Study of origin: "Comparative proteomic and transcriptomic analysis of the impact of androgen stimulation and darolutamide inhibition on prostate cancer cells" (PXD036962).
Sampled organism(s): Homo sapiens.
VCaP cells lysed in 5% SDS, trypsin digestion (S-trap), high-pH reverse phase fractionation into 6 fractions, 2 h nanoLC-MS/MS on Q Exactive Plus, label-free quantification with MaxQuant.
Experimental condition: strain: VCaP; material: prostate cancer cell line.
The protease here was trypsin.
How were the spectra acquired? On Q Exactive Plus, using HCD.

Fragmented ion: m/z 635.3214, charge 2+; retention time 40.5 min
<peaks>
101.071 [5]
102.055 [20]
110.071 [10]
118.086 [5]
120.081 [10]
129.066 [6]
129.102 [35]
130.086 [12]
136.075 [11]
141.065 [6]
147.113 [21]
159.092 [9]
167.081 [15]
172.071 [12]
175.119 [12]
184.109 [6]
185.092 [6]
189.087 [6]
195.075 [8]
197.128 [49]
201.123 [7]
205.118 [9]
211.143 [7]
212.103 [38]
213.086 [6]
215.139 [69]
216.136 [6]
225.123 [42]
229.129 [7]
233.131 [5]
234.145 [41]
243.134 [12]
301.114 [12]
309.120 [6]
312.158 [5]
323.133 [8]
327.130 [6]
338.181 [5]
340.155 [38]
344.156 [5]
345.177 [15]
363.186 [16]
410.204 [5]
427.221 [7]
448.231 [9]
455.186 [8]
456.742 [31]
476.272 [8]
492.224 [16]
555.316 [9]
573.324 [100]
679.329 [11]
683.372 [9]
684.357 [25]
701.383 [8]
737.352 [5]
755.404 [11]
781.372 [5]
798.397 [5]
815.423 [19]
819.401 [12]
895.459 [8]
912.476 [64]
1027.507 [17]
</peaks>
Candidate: ELDPNQPLESK
Confidence: 99%
Modifications: none
Elemental formula: C54H88N14O21
Theoretical neutral mass: 1268.6248 Da
Mass error: +2.7 ppm
Bond coverage: 9 of 10
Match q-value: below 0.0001
Source protein: E3 ubiquitin-protein ligase PDZRN3 (PDZRN3, Q9UPQ7)
Protein positions: 828-838
Measured neutral mass: 1268.628 Da
Residues the ladder does not order: E1-L2
Annotated peaks:
<peaks>
101.071 [5] (imm(Q))
102.055 [20] (a1)
110.071 [10] (none)
118.086 [5] (none)
120.081 [10] (none)
129.066 [6] (none)
129.102 [35] (y1-H2O)
130.086 [12] (y1-NH3)
136.075 [11] (none)
141.065 [6] (none)
147.113 [21] (y1)
159.092 [9] (none)
167.081 [15] (none)
172.071 [12] (none)
175.119 [12] (none)
184.109 [6] (internal-PN-CO)
185.092 [6] (internal-DP-CO)
189.087 [6] (none)
195.075 [8] (none)
197.128 [49] (none)
201.123 [7] (none)
205.118 [9] (none)
211.143 [7] (internal-PL)
212.103 [38] (internal-PN)
213.086 [6] (internal-DP)
215.139 [69] (a2)
216.136 [6] (y2-H2O)
225.123 [42] (b2-H2O)
229.129 [7] (none)
233.131 [5] (none)
234.145 [41] (y2)
243.134 [12] (b2)
301.114 [12] (none)
309.120 [6] (none)
312.158 [5] (none)
323.133 [8] (none)
327.130 [6] (internal-DPN)
338.181 [5] (none)
340.155 [38] (none)
344.156 [5] (none)
345.177 [15] (y3-H2O)
363.186 [16] (y3)
410.204 [5] (none)
427.221 [7] (internal-PLES)
448.231 [9] (y8-NH3 2+)
455.186 [8] (internal-DPNQ)
456.742 [31] (y8 2+)
476.272 [8] (y4)
492.224 [16] (none)
555.316 [9] (y5-H2O)
573.324 [100] (y5)
679.329 [11] (none)
683.372 [9] (y6-H2O)
684.357 [25] (y6-NH3)
701.383 [8] (y6)
737.352 [5] (none)
755.404 [11] (none)
781.372 [5] (none)
798.397 [5] (y7-NH3)
815.423 [19] (y7)
819.401 [12] (none)
895.459 [8] (y8-NH3)
912.476 [64] (y8)
1027.507 [17] (y9)
</peaks>